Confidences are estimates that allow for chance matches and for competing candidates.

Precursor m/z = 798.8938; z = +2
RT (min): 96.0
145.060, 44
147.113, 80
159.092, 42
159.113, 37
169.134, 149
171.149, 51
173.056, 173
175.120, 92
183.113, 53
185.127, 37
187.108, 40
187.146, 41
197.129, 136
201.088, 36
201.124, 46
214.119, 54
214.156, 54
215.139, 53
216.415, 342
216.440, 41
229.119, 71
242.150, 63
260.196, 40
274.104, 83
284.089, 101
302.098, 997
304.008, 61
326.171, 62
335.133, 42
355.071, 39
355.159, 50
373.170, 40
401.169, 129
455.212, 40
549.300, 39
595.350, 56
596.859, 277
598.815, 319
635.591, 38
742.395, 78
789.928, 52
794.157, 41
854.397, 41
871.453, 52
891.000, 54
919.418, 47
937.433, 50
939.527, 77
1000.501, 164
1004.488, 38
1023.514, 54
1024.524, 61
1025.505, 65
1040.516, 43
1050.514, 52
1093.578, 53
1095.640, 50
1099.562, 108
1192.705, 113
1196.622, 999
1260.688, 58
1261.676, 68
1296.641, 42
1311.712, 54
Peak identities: [(147.11, "y1 +K"), (260.20, "y2 +I"), (595.35, "y5 +STF"), (871.45, "y7 +EF"), (1000.50, "y8 +E"), (1099.56, "y9 +V"), (1196.62, "y10 +P"), (598.82, "y10(2+)"), (173.06, "b2 +DG"), (302.10, "b3 +E"), (401.17, "b4 +V"), (284.09, "b3-H2O"), (145.06, "a2"), (274.10, "a3"), (373.17, "a4"), (169.13, "internal VP-CO"), (197.13, "internal VP"), (201.12, "internal EV-CO"), (229.12, "internal EV"), (326.17, "internal EVP"), (455.21, "internal PVEE")]
Shortlist:
- DGEVPVEEFSTFIK - 0.99
Error: +0.7 ppm
Explained intensity: 58%
Bonds covered: 9 of 13
Neutral mass: 1595.773 Da
Order not shown by the fragments: D1-G2, E8-F9, S10-F12

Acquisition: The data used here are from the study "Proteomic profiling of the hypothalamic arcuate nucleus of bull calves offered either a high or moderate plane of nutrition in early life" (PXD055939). Sample from Bos taurus. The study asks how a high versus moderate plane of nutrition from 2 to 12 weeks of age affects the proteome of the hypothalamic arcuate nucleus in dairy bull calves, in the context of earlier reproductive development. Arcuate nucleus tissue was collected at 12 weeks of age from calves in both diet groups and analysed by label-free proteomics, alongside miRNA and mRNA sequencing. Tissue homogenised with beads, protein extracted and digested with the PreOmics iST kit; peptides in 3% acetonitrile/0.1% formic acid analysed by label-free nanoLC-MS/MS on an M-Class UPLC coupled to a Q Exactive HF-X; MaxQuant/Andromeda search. Recorded for this sample: material: hypothalamic arcuate nucleus. The proteins underwent trypsin digestion. MS2 fragmentation method: HCD.